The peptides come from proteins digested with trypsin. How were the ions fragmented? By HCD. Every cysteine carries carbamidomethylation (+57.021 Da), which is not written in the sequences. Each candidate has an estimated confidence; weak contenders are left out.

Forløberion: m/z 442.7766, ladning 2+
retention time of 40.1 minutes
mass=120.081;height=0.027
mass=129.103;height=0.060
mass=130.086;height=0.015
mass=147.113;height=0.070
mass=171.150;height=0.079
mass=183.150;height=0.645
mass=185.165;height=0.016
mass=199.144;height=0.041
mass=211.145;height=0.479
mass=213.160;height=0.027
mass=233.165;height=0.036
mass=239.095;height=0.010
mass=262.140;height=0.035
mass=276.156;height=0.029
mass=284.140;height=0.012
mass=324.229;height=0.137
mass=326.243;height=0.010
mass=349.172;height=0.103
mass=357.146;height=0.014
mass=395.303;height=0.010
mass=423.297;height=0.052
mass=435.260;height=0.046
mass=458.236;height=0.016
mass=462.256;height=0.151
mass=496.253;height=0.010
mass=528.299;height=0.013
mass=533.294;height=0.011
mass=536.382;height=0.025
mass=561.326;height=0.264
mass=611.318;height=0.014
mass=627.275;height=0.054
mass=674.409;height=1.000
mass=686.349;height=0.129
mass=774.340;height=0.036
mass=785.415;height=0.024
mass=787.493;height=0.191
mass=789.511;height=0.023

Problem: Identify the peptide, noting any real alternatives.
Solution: PIIVISDK 0.99

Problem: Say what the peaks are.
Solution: 147.113 (y1 +K); 262.140 (y2 +D); 349.172 (y3 +S); 462.256 (y4 +I); 561.326 (y5 +V); 674.409 (y6 +I); 787.493 (y7 +I); 211.145 (b2 +PI); 324.229 (b3 +I); 423.297 (b4 +V); 536.382 (b5 +I); 129.103 (y1-H2O); 130.086 (y1-NH3); 183.150 (a2); 395.303 (a4); 185.165 (IV-CO internal); 213.160 (IV internal); 326.243 (IIV internal)